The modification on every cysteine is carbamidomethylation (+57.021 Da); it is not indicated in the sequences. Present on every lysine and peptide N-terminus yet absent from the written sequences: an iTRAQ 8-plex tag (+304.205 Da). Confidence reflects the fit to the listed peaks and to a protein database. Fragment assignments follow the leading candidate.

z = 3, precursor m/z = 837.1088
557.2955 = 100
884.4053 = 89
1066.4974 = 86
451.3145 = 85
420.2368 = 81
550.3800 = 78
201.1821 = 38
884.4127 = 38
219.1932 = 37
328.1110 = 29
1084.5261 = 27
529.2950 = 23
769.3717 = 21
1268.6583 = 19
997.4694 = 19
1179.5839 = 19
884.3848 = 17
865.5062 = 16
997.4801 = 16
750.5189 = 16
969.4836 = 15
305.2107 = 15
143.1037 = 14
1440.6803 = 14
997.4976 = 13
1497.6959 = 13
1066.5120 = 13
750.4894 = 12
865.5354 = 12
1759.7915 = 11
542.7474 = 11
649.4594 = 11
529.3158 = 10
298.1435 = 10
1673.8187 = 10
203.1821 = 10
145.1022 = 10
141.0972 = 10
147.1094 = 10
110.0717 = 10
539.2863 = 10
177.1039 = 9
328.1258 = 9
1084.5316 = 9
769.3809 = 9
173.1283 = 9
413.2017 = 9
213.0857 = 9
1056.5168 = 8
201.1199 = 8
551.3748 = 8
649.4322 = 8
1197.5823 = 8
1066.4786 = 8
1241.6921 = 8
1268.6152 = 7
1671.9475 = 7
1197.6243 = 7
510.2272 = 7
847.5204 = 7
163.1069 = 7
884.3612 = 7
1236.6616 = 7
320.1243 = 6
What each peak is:
  451.3145 y(1)+ +K
  550.3800 y(2)+ +V
  649.4594 y(3)+ +V
  750.4894 y(4)+ +T
  865.5354 y(5)+ +D
  1241.6921 y(9)+
  420.2368 b(1)+ +D
  557.2955 b(2)+ +H
  769.3809 b(4)+ +PD
  884.4053 b(5)+ +D
  997.4976 b(6)+ +I
  1084.5261 b(7)+ +S
  1197.6243 b(8)+ +L
  1268.6583 b(9)+ +A
  1440.6803 b(11)+ +GD
  1497.6959 b(12)+ +G
  1759.7915 b(14)+ +FD
  847.5204 y(5)-H2O+
  539.2863 b(2)-H2O+
  1066.5120 b(7)-H2O+
  1179.5839 b(8)-H2O+
  529.2950 a(2)+
  213.0857 PD internal
  320.1243 DGF internal
  110.0717 H immonium
  305.2107 cleaved tag
First choice: DHPDDISLAGDGFDTVVK (0.99)
Calculated mass: 2508.2958 Da
Share of listed intensity explained: 55%
Bond coverage: 15 of 17
Residues whose order the peaks leave open: P3-D4, G10-D11

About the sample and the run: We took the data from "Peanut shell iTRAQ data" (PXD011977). The sample was sourced from Arachis hypogaea. Conditions of this sample: run type: fraction series; material: shell; extract: high-pH reversed-phase peptide fraction; itraq channels: mixed treatment conditions. Cleavage enzyme: trypsin. Instrument of acquisition: TripleTOF 5600.